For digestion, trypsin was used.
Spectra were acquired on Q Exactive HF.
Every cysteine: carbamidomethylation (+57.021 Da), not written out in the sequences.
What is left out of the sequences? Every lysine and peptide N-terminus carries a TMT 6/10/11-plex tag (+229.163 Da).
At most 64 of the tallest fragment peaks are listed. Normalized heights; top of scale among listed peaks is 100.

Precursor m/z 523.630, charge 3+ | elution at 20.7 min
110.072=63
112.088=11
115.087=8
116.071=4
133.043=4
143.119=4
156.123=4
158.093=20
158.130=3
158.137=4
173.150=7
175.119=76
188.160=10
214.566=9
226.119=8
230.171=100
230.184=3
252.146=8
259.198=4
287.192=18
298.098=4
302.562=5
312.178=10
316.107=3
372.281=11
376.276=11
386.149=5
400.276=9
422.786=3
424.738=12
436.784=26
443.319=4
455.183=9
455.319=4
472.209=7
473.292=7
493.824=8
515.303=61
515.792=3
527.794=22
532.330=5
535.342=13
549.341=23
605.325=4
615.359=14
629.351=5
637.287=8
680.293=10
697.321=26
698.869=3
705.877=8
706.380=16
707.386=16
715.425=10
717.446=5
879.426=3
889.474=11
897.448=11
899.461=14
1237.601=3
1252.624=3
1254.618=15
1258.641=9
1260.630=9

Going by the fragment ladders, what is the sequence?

The precursor's neutral mass is 1567.868 Da, given m/z 523.630 and charge 3+.

y ladder, starting at 19.018 for water plus a proton, read from the C-terminus:
y1 175.119: +156.101 = R
y2 312.178: +137.059 = H
y3 472.209: +160.031 = C(+57.02)
y5 697.321: +225.112 = perhaps P + Q (order unknown)
The whole peptide (MH+) lies 871.55 above the last y ion, matching a gap, left open

b ions: N-terminus first, starting mass one proton (1.007):
b1 287.192: +286.185 = G with the terminal +229.16
b2 400.276: +113.084 = L/I
b3 515.303: +115.027 = D

The complement of y 697.321 lies 357.26 from b 515.303: K(+229.16)

Reading, N- to C-terminus: GLDK(225.112 Da)CHR (unresolved stretches are given as masses). I and L are not distinguished.

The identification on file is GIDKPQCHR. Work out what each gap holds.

PQ accounts for the 225.112 gap (calc. 225.111).
Peptide mass: 1567.866 Da (calculated).

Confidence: 0.99
Fragment matches: 110.072 Imm-H, 112.088 Imm-R-17, 133.043 Imm-C(cam), 158.093 y1-17, 175.119 y1, 226.119 internal PQ, 230.171 tag ion, 259.198 a1, 287.192 b1, 298.098 internal CH, 312.178 y2, 372.281 a2, 386.149 internal PQC, 400.276 b2, 436.784 b4^2, 455.183 y3-17, 455.319 internal KP, 472.209 y3, 473.292 internal DK, 515.303 b3, 527.794 y6^2, 549.341 b6^2, 629.351 b7^2, 680.293 y5-17, 697.321 y5